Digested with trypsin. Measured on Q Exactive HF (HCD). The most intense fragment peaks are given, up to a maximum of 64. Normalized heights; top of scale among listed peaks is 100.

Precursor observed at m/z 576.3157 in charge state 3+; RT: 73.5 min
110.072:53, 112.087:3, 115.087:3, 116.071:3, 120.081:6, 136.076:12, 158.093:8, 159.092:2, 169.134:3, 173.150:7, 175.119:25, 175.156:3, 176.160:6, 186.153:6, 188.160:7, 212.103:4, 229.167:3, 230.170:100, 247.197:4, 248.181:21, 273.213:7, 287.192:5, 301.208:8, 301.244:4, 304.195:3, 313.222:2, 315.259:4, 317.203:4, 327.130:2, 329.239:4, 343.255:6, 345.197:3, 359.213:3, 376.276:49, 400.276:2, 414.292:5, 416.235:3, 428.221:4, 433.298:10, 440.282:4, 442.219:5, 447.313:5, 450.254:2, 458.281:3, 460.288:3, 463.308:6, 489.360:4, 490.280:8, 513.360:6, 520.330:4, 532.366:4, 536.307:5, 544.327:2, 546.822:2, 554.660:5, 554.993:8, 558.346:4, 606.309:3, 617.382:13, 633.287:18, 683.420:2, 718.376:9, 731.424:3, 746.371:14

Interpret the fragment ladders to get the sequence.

Neutral precursor mass: 1725.925 Da, from m/z 576.3157 at charge 3+.

y series, C-terminal residue first, counted from water plus a proton (19.018):
y1 376.276: +357.258 = K(+229.16)
y2 433.298: +57.022 = G
y3 520.330: +87.032 = S
y4 617.382: +97.052 = P
y5 731.424: +114.042 = N
Gap from the last y ion to MH+: 995.51 = an unassigned stretch

The b ions, taken from the N-terminus, build up from a proton (1.007):
b1 287.192: +286.185 = G with the terminal +229.16
b2 416.235: +129.043 = E
b4 633.287: +217.052 = a gap, perhaps C(+57.02) + G
b5 746.371: +113.084 = L/I

b 746.371 plus y 731.424 differs from the neutral mass plus two protons by 250.14 = a gap, perhaps H + L/I

Putting the steps together: [TMT6plex]-GE[217.052 Da]L[250.14 Da]NPSGK[TMT6plex]. This is not a full sequence. Leu and Ile weigh the same, so both are written L.

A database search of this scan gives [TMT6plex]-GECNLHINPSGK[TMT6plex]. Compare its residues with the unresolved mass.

217.052 Da is CN, whose residues add up to 217.052.
250.14 Da is HI, whose residues add up to 250.143.
Its calculated mass is 1725.924 Da, and the precursor gives 1725.925.

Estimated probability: 99%
Interpreted peaks: 110.072 [imm. H] | 230.170 [tag ion] | 287.192 [b1] | 376.276 [y1] | 416.235 [b2] | 433.298 [y2] | 442.219 [b6^2] | 520.330 [y3] | 617.382 [y4] | 633.287 [b4] | 718.376 [a5] | 731.424 [y5] | 746.371 [b5]